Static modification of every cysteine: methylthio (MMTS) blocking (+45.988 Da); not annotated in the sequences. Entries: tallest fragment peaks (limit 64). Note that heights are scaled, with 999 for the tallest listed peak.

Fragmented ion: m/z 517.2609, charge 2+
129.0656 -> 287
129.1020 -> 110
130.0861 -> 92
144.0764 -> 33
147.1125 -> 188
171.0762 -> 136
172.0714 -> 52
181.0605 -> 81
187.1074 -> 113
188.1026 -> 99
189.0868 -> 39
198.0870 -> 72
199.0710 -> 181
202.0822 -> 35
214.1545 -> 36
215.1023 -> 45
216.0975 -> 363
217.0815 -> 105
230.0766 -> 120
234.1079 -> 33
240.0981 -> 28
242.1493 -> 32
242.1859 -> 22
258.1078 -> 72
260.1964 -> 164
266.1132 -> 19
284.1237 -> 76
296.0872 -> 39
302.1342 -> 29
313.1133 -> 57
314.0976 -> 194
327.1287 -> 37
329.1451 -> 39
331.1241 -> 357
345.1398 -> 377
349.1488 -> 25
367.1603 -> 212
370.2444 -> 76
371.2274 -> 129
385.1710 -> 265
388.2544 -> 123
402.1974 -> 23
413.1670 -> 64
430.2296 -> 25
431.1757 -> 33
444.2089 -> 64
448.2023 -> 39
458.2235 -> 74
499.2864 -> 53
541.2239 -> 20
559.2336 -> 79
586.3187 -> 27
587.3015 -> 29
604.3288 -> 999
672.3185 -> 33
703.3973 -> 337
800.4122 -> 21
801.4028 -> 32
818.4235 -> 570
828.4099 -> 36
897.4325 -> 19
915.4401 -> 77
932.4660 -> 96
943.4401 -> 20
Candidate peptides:
1) TNDVSEQIK	almost certain
Modified residues: none
Chemical formula: C42H72N12O18
Monoisotopic mass: 1032.5088 Da
Mass error: -1.5 ppm
Backbone bonds with an ion: 7 of 8
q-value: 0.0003
Protein match: Uncharacterized protein (AXG93_773s1860, A0A176WCI0)
Residues: 4-12
Organism: Marchantia polymorpha
Neutral mass: 1032.507 Da
Residues whose order the peaks leave open: S5-E6
Fragment assignments:
- y5, 604.3288
- y7, 818.4235
- int SEQ, 345.1398
- b2, 216.0975
- b3, 331.1241
- y6, 703.3973
- b3-NH3, 314.0976
- y1, 147.1125
- b2-NH3, 199.0710
- y2, 260.1964
- y3-NH3, 371.2274
- y3, 388.2544
- int ND, 230.0766
- int VS, 187.1074
- y1-H2O, 129.1020
- int SE, 217.0815
- a2, 188.1026
- y8, 932.4660
- y1-NH3, 130.0861
- y8-NH3, 915.4401
- y3-H2O, 370.2444
- int DVS-H2O, 284.1237
- y8-NH3 2+, 458.2235
- b2-H2O, 198.0870
- int EQ, 258.1078
- b4-NH3, 413.1670
- int VSEQ, 444.2089
- b3-H2O, 313.1133
- y4-H2O, 499.2864
- int DV, 215.1023
- int NDV, 329.1451
- int SE-CO, 189.0868
- int SEQ-H2O, 327.1287
- int QI-CO, 214.1545
- int ND-CO, 202.0822
- int DVSE, 431.1757
- int QI, 242.1493
- y7-NH3, 801.4028
- int DVS, 302.1342
- y5-NH3, 587.3015
- int EQ-H2O, 240.0981
- y5-H2O, 586.3187
- y2-H2O, 242.1859
- y7-H2O, 800.4122

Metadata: The material is from Marchantia polymorpha. The sample was digested using trypsin. Instrument: Orbitrap Exploris 480; fragmentation: HCD.